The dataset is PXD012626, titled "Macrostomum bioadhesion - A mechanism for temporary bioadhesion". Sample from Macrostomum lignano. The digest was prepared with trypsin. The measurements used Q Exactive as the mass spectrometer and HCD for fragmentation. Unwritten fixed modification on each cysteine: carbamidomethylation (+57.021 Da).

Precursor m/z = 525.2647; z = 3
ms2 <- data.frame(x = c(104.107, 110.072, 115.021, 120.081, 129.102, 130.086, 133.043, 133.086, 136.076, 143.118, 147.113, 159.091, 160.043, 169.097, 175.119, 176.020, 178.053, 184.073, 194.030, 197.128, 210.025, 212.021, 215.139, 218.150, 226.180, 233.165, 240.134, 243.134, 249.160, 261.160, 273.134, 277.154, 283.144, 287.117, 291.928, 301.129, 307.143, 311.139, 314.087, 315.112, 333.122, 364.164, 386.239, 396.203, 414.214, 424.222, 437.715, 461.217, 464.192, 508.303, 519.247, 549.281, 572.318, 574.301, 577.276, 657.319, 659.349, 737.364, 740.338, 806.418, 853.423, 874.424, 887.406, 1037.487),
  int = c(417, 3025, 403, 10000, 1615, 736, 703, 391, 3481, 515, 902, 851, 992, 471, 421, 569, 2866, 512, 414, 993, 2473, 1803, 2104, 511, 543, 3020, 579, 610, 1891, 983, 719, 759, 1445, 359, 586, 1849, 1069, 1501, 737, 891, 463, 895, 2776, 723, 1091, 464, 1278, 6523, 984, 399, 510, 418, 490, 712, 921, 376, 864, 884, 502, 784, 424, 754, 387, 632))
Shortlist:
  IFYLYHYIPGCK 99%
Bonds covered: 10 of 11; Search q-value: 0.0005; Observed mass: 1572.772 Da; Residues the ladder does not order: I1-F2
Identified fragments:
147.113 → y1
307.143 → y2
364.164 → y3
461.217 → y4
574.301 → y5
737.364 → y6
874.424 → y7
437.715 → y7++
1037.487 → y8
519.247 → y8++
657.319 → y10++
261.160 → b2
424.222 → b3
129.102 → y1-H2O
130.086 → y1-NH3
233.165 → a2
249.160 → internal-YL-CO
273.134 → internal-YH-CO
277.154 → internal-YL
283.144 → internal-FY-CO
301.129 → internal-YH
311.139 → internal-FY
315.112 → internal-PGC
414.214 → internal-LYH
464.192 → internal-YHY
577.276 → internal-YLYH
110.072 → imm H
120.081 → imm F
133.043 → imm C(cam)
136.076 → imm Y